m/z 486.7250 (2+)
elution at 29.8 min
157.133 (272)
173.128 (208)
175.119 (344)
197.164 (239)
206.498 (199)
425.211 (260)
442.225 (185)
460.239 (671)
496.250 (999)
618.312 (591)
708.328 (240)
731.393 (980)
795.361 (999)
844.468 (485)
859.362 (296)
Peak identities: 175.119 is y(1), 425.211 is y(3), 496.250 is y(4), 859.362 is y(7), 708.328 is y(6)-CH4SO, 795.361 is y(7)-CH4SO, 173.128 is a(2)
Call: ISEM[Oxidation]ASYR - secure
Molecular formula: C40H65N11O15S; Monoisotopic mass: 971.4382 Da; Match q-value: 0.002; Protein: Leucine-responsive regulatory protein (lrp, Q9HTP6); Position in protein: 120-127; Neutral mass: 971.435 Da; Stretches of unproven order: S2-M4, S6-Y7

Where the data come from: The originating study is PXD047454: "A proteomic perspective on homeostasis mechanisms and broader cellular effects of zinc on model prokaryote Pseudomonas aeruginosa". Taxon: Pseudomonas aeruginosa PAO1. Recorded for this sample: material: cells; medium: M9 minimal medium; time: 16 h (mid-log phase). Enzyme: trypsin. Note that the instrument was Q Exactive.